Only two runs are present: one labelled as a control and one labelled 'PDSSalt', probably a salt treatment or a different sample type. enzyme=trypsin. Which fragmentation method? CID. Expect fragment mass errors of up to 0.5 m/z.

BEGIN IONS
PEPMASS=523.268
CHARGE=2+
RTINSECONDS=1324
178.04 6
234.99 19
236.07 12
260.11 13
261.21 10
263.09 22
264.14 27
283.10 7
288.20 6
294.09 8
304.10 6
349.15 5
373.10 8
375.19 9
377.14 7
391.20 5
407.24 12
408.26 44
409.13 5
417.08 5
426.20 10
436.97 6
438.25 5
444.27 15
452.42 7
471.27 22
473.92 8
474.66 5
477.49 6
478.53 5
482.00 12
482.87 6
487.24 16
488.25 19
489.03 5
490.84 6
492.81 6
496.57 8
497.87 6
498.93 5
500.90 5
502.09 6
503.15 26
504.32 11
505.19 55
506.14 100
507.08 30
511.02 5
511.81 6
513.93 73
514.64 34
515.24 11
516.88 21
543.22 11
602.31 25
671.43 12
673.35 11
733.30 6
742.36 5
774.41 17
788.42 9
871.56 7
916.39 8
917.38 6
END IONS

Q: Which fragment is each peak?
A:
304.10,y_2 +ER
375.19,y_3 +A
503.15,y_4 +Q
602.31,y_5 +V
673.35,y_6 +A
774.41,y_7 +T
373.10,b_4
444.27,b_5 +A
543.22,b_6 +V
671.43,b_7 +Q
742.36,b_8 +A
426.20,b_5-H2O
513.93,parent-H2O²⁺
504.32,y_4 M+1

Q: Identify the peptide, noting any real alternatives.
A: GDVTAVQAER
Chance of being right: 99%